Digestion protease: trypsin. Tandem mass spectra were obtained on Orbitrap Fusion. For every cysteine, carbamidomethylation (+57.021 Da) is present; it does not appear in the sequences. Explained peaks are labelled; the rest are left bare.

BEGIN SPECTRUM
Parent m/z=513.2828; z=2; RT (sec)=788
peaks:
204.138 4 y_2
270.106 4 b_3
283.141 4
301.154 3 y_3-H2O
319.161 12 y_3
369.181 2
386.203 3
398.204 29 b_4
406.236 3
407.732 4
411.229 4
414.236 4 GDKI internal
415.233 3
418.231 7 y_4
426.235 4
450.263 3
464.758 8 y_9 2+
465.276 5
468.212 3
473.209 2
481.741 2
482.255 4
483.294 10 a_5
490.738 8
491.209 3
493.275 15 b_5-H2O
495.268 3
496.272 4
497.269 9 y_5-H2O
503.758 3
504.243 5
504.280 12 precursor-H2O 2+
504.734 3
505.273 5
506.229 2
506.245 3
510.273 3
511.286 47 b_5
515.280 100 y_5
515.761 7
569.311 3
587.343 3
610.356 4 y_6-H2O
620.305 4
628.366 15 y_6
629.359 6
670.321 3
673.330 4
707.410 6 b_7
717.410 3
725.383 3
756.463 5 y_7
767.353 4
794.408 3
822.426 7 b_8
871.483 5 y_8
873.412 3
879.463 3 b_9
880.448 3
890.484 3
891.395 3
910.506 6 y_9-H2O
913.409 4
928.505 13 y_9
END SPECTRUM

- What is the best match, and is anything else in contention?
  PGDKIPVDGK [0.99]

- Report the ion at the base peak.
  m/z 515.280 corresponds to y_5, i.e. the last 5 residues (PVDGK), charge 1+.

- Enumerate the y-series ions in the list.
  y2, y3, y4, y5, y6, y7, y8 and y9.